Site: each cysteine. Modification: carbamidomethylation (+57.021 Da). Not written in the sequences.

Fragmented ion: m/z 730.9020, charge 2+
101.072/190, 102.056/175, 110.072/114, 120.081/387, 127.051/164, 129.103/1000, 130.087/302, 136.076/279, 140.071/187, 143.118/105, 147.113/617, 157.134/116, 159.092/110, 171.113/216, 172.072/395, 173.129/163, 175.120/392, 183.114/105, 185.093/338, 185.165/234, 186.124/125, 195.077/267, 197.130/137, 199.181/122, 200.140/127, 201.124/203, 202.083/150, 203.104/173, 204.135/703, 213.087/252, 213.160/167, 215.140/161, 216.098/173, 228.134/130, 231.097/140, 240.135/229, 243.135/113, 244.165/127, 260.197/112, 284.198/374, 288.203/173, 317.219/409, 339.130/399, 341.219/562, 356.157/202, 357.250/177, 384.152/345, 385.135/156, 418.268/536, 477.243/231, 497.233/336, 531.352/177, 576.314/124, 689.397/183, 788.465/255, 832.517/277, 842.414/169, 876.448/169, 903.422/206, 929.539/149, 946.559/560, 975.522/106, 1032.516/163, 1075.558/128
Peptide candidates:
- ETGNINTSLLTLGK (0.99)
Molecular formula: C62H109N17O23
Explained intensity: 41%
Bonds covered: 8 of 13
Protein's organism: Homo sapiens
Measured neutral mass: 1459.789 Da
Residues the ladder does not order: E1-T2, G3-I5, T7-L9
Matched peaks: a1 (102.06), y1-H2O (129.10), y1-NH3 (130.09), y1 (147.11), y2-H2O (186.12), a2 (203.10), y2 (204.14), b2-H2O (213.09), b2 (231.10), y3 (317.22), b4-H2O (384.15), b4-NH3 (385.14), y4 (418.27), b5-H2O (497.23), y5 (531.35), y8 (832.52), y9-NH3 (929.54), y9 (946.56)

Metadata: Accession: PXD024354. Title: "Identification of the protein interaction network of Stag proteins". Biological source: Homo sapiens. The sample: strain: HCT116 RAD21-mAID-mClover OsTIR1; material: chromatin-bound protein immunoprecipitate. Proteolysis was carried out with trypsin. Spectrometer: Q Exactive. The peak lists were processed by MaxQuant, which moves fragments of known charge to their 1+ m/z.